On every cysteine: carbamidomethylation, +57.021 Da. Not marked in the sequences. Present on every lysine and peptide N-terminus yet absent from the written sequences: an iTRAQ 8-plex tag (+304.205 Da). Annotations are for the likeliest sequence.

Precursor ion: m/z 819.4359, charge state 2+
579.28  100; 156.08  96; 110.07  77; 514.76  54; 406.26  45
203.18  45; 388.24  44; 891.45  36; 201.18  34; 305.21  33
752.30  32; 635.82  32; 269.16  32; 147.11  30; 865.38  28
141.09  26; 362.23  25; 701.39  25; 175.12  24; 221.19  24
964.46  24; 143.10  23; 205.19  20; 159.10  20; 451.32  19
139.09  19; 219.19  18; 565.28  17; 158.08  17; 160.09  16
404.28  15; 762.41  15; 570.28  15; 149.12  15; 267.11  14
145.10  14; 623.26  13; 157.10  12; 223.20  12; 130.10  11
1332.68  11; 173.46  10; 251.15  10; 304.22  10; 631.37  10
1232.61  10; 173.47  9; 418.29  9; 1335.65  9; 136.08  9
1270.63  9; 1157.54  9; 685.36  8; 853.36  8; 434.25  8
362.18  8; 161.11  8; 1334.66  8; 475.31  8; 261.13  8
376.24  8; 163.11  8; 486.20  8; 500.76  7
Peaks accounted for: 156.08 y1; 269.16 y2; 1232.61 y11; 406.26 b1; 631.37 b4; 762.41 b5; 891.45 b6; 514.76 b7++; 1157.54 b8; 579.28 b8++; 1270.63 b9; 635.82 b9++; 685.36 b10++; 251.15 y2-H2O; 570.28 b8-H2O++; 475.31 a2; 267.11 internal EH; 623.26 internal PGAMEH; 110.07 imm H
Best match: TPGAMEHELVLH (0.99)
Modifications: only the fixed ones; Monoisotopic mass: 1636.8550 Da; Mass error: +1.4 ppm; Explained intensity: 43%

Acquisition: This one is from Sus scrofa domesticus. enzyme=trypsin. Instrument and fragmentation method: Orbitrap Fusion, HCD.